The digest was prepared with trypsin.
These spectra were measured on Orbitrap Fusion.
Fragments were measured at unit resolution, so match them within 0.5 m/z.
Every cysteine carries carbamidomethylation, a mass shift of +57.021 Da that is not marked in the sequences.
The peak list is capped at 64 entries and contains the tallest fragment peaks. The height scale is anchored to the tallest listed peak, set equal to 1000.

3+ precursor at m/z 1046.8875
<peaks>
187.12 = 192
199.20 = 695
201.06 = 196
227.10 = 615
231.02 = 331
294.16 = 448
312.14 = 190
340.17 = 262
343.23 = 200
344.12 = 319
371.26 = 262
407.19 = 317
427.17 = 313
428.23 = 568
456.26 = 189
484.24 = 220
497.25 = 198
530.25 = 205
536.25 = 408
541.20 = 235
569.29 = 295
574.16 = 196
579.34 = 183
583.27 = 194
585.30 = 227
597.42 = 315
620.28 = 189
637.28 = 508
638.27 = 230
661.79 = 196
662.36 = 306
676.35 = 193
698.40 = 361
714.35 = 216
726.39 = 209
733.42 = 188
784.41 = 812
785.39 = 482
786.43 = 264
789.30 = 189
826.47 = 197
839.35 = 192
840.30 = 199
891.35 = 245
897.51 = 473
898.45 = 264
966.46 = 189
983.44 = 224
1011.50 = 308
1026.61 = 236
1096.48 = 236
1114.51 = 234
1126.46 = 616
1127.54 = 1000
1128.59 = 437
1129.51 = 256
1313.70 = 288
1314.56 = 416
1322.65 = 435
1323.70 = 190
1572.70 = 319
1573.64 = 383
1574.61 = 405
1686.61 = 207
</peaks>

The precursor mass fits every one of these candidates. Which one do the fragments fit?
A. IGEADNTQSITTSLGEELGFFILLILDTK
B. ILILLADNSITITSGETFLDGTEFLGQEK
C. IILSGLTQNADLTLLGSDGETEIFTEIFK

Result: C, IILSGLTQNADLTLLGSDGETEIFTEIFK.

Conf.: 99%
Fragment ions:
294.16	y2
407.19	y3
536.25	y4
637.28	y5
784.41	y6
897.51	y7
1026.61	y8
1127.54	y9
1313.70	y11
1572.70	y14
227.10	b2
340.17	b3
427.17	b4
484.24	b5
597.42	b6
698.40	b7
826.47	b8
1011.50	b10
1126.46	b11
579.34	b6-H2O
1322.65	b13-H2O
199.20	a2
312.14	a3
456.26	a5
620.28	y5-NH3 or b12 2+
891.35	y16-NH3 2+ or y16-H2O 2+
638.27	y5 iso1
785.39	y6 iso1
898.45	y7 iso1
1128.59	y9 iso1
1573.64	y14 iso1